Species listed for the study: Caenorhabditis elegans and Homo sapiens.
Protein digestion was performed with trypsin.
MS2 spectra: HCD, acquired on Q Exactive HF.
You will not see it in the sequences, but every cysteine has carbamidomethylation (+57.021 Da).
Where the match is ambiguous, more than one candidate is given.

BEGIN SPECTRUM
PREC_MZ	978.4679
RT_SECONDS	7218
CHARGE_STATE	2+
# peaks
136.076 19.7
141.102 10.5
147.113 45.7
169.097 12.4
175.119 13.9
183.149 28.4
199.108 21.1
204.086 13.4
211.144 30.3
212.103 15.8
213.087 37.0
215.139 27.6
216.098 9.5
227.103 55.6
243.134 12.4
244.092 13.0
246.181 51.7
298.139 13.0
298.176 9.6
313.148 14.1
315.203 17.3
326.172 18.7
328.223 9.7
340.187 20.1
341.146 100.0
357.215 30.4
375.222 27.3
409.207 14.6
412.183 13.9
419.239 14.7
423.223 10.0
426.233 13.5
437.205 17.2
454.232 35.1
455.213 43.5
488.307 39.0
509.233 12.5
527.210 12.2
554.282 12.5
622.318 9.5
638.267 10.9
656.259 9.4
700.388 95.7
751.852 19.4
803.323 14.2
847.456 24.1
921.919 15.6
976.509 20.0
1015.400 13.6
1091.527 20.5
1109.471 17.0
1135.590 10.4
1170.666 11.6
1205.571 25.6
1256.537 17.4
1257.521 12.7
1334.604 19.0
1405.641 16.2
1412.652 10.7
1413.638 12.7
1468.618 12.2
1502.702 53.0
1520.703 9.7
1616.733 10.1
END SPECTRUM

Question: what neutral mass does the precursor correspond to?
Multiplying (m/z − 1.00728) by 2 gives a neutral mass of 1954.921 Da.

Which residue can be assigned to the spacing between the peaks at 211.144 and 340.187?
The interval measures 129.043 and matches glutamate (E), residue mass 129.043.

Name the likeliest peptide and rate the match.
IPENPAENDEFPDIEVK - 99%

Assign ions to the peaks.
147.113  y1
246.181  y2
375.222  y3
488.307  y4
700.388  y6
847.456  y7
976.509  y8
1091.527  y9
1205.571  y10
1334.604  y11
1405.641  y12
1502.702  y13
751.852  y13++
1616.733  y14
921.919  y16++
211.144  b2
340.187  b3
454.232  b4
622.318  b6
1109.471  b10
1256.537  b11
1468.618  b13
357.215  y3-H2O
437.205  b4-NH3
183.149  a2
426.233  a4
141.102  int PA-CO
169.097  int PA
199.108  int PE-CO
212.103  int NP
213.087  int PD
215.139  int IE-CO
216.098  int EN-CO
227.103  int PE
243.134  int IE
244.092  int EN
298.139  int PAE
326.172  int PDI
341.146  int PEN
412.183  int ENPA
455.213  int PDIE
509.233  int PENPA
527.210  int PAEND
554.282  int PDIEV

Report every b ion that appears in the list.
b2, b3, b4, b6, b10, b11 and b13.

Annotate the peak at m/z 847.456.
The peak at m/z 847.456 is the ion y7, which here means the last 7 residues (FPDIEVK), charge 1+.

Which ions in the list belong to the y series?
y1, y2, y3, y4, y6, y7, y8, y9, y10, y11, y12, y13, y14 and y16.